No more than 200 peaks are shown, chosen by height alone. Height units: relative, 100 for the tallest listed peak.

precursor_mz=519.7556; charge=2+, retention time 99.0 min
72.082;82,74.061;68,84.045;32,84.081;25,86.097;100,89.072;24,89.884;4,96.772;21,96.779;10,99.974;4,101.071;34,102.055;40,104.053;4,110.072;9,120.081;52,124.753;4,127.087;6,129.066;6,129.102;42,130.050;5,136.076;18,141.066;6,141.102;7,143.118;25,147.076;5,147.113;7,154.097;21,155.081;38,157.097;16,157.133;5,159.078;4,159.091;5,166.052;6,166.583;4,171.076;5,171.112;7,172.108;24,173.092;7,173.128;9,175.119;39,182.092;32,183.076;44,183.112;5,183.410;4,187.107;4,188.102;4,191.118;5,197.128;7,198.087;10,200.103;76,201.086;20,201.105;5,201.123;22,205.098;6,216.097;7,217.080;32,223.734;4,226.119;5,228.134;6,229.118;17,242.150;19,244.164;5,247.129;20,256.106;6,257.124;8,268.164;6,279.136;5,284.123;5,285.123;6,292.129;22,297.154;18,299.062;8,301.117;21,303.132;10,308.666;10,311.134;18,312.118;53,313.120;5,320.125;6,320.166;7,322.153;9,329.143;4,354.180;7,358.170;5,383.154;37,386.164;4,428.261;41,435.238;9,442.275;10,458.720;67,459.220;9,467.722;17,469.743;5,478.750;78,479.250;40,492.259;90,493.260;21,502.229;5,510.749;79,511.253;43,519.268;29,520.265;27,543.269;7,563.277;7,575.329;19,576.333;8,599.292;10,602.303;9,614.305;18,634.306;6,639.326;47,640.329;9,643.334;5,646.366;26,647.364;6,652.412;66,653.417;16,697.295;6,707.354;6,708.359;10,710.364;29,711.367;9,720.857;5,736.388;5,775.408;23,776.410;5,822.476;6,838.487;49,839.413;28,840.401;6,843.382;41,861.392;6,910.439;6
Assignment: QAEAFGLM[Oxidation]R
Confidence: almost certain
Could also be: nothing close
Modified residues: oxidation on M8; Calculated mass: 1037.4964 Da; Explained intensity: 44%; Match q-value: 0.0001; Neutral mass: 1037.497 Da; Stretches of unproven order: none
Peak assignments:
| m/z | ion |
|---|---|
| 84.045 | Imm-E-H2O |
| 86.097 | Imm-L/I |
| 101.071 | a1 |
| 102.055 | Imm-E |
| 104.053 | Imm-M |
| 120.081 | Imm-F |
| 172.108 | a2 |
| 175.119 | y1 |
| 182.092 | b2-H2O |
| 183.076 | b2-NH3 |
| 200.103 | b2 |
| 201.105 | b2 13C |
| 311.134 | b3-H2O |
| 312.118 | b3-NH3 |
| 313.120 | b3-NH3 13C |
| 320.166 | y5 2+ |
| 322.153 | y2 |
| 329.143 | b3 |
| 383.154 | b4-NH3 |
| 428.261 | y4-CH4SO |
| 435.238 | y3 |
| 492.259 | y4 |
| 493.260 | y4 13C |
| 510.749 | precursor-H2O 2+ |
| 511.253 | precursor-H2O 2+ 13C |
| 575.329 | y5-CH4SO |
| 576.333 | y5-CH4SO 13C |
| 639.326 | y5 |
| 640.329 | y5 13C |
| 646.366 | y6-CH4SO |
| 647.364 | y6-CH4SO 13C |
| 710.364 | y6 |
| 711.367 | y6 13C |
| 775.408 | y7-CH4SO |
| 776.410 | y7-CH4SO 13C |
| 839.413 | y7 |
| 910.439 | y8 |

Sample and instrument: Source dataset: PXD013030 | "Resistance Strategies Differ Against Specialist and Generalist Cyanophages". Conditions of this sample: organism: Synechococcus; treatment: cyanophage infection. Proteins were subjected to digestion with trypsin. Instrument and fragmentation method: Q Exactive, HCD.